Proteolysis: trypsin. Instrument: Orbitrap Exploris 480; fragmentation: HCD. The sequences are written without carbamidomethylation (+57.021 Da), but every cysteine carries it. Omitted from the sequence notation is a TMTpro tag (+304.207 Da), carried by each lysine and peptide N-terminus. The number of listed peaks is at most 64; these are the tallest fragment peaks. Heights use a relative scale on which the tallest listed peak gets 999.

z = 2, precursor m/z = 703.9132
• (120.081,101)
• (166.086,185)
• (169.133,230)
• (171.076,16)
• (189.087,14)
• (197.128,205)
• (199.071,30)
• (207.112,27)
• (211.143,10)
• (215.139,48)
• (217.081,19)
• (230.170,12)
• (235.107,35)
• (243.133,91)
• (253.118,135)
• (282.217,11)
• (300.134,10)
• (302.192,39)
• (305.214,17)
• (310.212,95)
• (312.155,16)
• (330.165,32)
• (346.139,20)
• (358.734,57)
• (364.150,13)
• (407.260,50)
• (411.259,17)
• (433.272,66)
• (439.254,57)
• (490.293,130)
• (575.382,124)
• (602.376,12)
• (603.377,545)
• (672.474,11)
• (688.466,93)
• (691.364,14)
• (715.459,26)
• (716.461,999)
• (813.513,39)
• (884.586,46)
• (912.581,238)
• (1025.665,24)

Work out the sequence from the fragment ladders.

Precursor: m/z 703.9132; charge: 2+; neutral mass: 1405.812 Da.

y series, reading in from the C-terminus, initial value water plus a proton (19.018):
y1 166.086: +147.068 = F
y2 253.118: +87.032 = S
y 691.364: +438.246 = residues left unassigned
Spacing between the final y ion and MH+: 715.46 = residues left unassigned

The b series is read from the N-terminus and starts from a proton (1.007):
b1 433.272: +432.265 = Q with the terminal +304.21
b2 490.293: +57.021 = G
b3 603.377: +113.084 = L/I
b4 716.461: +113.084 = L/I
b5 813.513: +97.052 = P
b6 912.581: +99.068 = V
b7 1025.665: +113.084 = L/I
The whole peptide (MH+ - H2O) lies 363.14 above the last b ion, matching residues left unassigned

Given the precursor mass, the b ion at 1025.665 and the y ion at 253.118 break bonds that are 129.04 apart: E

The matched peptide is QGLLPVLESF, calculated mass 1405.814 Da. Note that the steps do not separate L from I.

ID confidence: almost certain
Fragment assignments: [(166.086, "y1"), (253.118, "y2"), (691.364, "y6"), (433.272, "b1"), (490.293, "b2"), (603.377, "b3"), (716.461, "b4"), (813.513, "b5"), (912.581, "b6"), (1025.665, "b7"), (235.107, "y2-H2O"), (364.150, "y3-H2O"), (575.382, "a3"), (688.466, "a4"), (884.586, "a6"), (169.133, "internal-PV-CO"), (189.087, "internal-ES-CO"), (197.128, "internal-PV"), (199.071, "internal-ES-H2O"), (211.143, "internal-LP"), (215.139, "internal-LE-CO"), (217.081, "internal-ES"), (243.133, "internal-LE"), (310.212, "internal-LPV"), (312.155, "internal-LES-H2O"), (330.165, "internal-LES"), (439.254, "internal-PVLE"), (120.081, "immonium F"), (305.214, "tag ion")]